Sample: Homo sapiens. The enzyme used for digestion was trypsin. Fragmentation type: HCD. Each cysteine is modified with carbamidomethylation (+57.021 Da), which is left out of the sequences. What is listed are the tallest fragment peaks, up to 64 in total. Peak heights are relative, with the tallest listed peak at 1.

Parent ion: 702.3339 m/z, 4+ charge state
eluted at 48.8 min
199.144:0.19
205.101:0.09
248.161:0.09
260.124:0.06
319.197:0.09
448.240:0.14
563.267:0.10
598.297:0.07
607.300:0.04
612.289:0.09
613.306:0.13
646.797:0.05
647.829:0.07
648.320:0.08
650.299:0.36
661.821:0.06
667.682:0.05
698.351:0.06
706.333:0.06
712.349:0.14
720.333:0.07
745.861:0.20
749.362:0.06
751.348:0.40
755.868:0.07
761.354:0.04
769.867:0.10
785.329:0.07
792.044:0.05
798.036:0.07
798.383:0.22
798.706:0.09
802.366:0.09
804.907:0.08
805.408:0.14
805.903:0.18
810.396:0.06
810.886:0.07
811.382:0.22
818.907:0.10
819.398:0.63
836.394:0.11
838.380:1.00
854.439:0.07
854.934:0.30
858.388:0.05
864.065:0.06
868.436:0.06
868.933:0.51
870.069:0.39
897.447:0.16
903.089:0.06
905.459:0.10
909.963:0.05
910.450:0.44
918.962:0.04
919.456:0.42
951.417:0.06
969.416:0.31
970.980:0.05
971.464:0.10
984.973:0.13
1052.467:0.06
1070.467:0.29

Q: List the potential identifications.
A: VVTN[+0.9840]ARSPGARCYGFVTMSTSDEATK, probability 0.99

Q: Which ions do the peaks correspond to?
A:
y8: 838.380
b15^2: 819.398
b16^2: 868.933
b17-H2O^2: 910.450
b17^2: 919.456
y7: 751.348
y24^3: 870.069
y6: 650.299
y9: 969.416
y10: 1070.467
b14^2: 745.861
b2: 199.144
y4: 448.240
b17^3: 613.306
b18^2: 984.973
y5: 563.267
y2: 248.161
y3: 319.197
b15-NH3^2: 810.886
y22^3: 798.036
b15-H2O^2: 810.396
y9-H2O: 951.417
y25^3: 903.089
y10-H2O: 1052.467

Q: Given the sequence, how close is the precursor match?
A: The computed m/z is 702.3338; the error is therefore +0.1 ppm.

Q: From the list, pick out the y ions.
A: y2, y3, y4, y5, y6, y7, y8, y9, y10, y22, y24 and y25.

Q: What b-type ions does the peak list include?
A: b2, b14, b15, b16, b17 and b18.

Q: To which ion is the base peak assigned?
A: Ion y8 is the peak at m/z 838.380: the last 8 residues (STSDEATK), charge 1+.